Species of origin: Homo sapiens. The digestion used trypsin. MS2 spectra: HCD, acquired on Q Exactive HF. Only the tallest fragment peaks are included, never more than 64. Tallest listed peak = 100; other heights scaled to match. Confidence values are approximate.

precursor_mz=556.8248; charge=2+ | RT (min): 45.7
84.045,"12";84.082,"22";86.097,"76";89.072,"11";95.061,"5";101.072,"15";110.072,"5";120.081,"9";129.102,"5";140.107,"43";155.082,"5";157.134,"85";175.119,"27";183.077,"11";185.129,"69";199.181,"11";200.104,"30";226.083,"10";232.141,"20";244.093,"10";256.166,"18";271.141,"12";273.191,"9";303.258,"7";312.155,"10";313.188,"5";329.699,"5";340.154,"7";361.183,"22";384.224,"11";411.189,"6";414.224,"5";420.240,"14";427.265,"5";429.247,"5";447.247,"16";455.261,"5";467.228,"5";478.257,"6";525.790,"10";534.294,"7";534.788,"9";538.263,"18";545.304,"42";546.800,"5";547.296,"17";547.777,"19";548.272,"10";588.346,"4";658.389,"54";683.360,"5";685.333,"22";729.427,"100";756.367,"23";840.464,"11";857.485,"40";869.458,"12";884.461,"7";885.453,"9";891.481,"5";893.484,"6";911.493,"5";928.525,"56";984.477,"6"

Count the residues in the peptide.
It contains 10 residues.

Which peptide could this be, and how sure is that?
ALAQALK(prop)EGR
ID confidence: 90%
Alternatives: none

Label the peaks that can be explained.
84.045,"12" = imm E-H2O;84.082,"22" = none;86.097,"76" = imm L/I;89.072,"11" = none;95.061,"5" = none;101.072,"15" = imm Q;110.072,"5" = none;120.081,"9" = none;129.102,"5" = none;140.107,"43" = none;155.082,"5" = none;157.134,"85" = a2;175.119,"27" = y1;183.077,"11" = none;185.129,"69" = b2;199.181,"11" = none;200.104,"30" = int(AQ);226.083,"10" = none;232.141,"20" = y2;244.093,"10" = none;256.166,"18" = b3;271.141,"12" = int(AQA);273.191,"9" = none;303.258,"7" = none;312.155,"10" = none;313.188,"5" = int(LAQ);329.699,"5" = y5^2;340.154,"7" = none;361.183,"22" = y3;384.224,"11" = b4;411.189,"6" = none;414.224,"5" = none;420.240,"14" = y7-H2O^2;427.265,"5" = a5;429.247,"5" = y7^2;447.247,"16" = none;455.261,"5" = b5;467.228,"5" = none;478.257,"6" = none;525.790,"10" = none;534.294,"7" = none;534.788,"9" = none;538.263,"18" = none;545.304,"42" = y4;546.800,"5" = none;547.296,"17" = none;547.777,"19" = none;548.272,"10" = none;588.346,"4" = none;658.389,"54" = y5;683.360,"5" = none;685.333,"22" = none;729.427,"100" = y6;756.367,"23" = none;840.464,"11" = y7-NH3;857.485,"40" = y7;869.458,"12" = none;884.461,"7" = none;885.453,"9" = none;891.481,"5" = none;893.484,"6" = none;911.493,"5" = y8-NH3;928.525,"56" = y8;984.477,"6" = none

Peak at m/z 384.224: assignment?
m/z 384.224: b4, the first 4 residues (ALAQ), charge 1+.

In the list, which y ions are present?
y1, y2, y3, y4, y5, y6, y7 and y8.

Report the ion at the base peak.
The peak at m/z 729.427 is the ion y6, which here means the last 6 residues (ALKEGR), charge 1+.

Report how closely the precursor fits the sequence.
The mass error is +0.1 ppm, as the calculated m/z is 556.8248.